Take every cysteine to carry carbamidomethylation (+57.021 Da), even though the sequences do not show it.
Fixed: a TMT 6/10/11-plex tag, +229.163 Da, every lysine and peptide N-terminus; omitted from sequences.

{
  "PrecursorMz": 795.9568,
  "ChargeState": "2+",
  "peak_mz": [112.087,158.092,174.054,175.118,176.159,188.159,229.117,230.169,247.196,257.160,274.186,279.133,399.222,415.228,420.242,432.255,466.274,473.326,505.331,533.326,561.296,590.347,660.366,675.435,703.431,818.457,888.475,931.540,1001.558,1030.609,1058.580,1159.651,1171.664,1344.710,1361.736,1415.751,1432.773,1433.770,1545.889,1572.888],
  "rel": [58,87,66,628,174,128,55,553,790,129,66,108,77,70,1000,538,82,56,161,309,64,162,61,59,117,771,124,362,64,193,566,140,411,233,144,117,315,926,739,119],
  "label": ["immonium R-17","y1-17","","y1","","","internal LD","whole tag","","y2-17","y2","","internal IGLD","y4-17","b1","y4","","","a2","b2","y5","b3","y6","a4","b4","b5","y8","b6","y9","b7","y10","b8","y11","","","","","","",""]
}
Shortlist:
1. W(kyn)IGLDLVEGTVR	good, 90%
Modified residues: oxidation to kynurenine on W1
Formula: C69[13C]4H120N17[15N]O21
Precursor mass error: +0.7 ppm
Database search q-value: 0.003
Source protein: T-complex protein 1 subunit alpha (NEMVEDRAFT_v1g109595, A7S924)
Position in protein: 435-446
Order not shown by the fragments: G9-T10

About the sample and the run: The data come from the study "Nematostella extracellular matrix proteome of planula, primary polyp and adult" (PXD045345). The sample material stems from Nematostella vectensis. Sample conditions: material: decellularized mesoglea (extracellular matrix). The proteins were cleaved with trypsin. Measured on Q Exactive.